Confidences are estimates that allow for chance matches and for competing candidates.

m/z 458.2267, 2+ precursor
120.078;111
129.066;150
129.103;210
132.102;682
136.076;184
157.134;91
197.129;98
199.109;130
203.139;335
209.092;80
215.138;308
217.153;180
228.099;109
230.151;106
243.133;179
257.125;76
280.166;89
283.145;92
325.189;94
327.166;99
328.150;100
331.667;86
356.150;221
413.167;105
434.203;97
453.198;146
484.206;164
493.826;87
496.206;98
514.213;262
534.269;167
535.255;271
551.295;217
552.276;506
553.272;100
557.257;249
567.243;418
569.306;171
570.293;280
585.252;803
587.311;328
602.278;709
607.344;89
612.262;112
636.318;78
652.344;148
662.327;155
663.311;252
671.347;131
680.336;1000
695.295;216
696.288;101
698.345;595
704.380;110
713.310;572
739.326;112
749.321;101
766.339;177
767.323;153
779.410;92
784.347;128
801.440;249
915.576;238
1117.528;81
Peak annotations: y1 132.10, y2 203.14, b2 199.11, b3 328.15, b5 514.21, b6 585.25, b7 713.31, b8 784.35, y6-H2O 570.29, b5-H2O 496.21, b6-H2O 567.24, b7-H2O 695.30, b7-NH3 696.29, b8-H2O 766.34, b8-NH3 767.32, a6 557.26, internal GAQ 257.13, internal PEEG 413.17, internal PEEGA 484.21, internal PEEGAQ 612.26
First choice: TPEEGAQAL
ID confidence: 0.99
Mods: none
Formula: C38H62N10O16
Precursor mass error: +4.7 ppm
Matched intensity: 37%
Backbone bonds with an ion: 6 of 8
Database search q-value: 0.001
Protein match: Tubulin--tyrosine ligase-like protein 12 (TTLL12, Q14166)
Organism: Homo sapiens
Order taken from the database: T1-P2, E4-G5

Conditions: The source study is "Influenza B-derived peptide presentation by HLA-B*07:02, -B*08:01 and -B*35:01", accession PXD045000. Species: Homo sapiens. Sample conditions: strain: C1R.B*35:01; material: B-lymphoblastoid cells; genotype: transfected with HLA-B*35:01; treatment: uninfected; extract: HLA class I peptides immunopurified with W6/32 antibody; fraction: pool 8. The workflow contained no protease digestion step. The spectra were recorded on Q Exactive.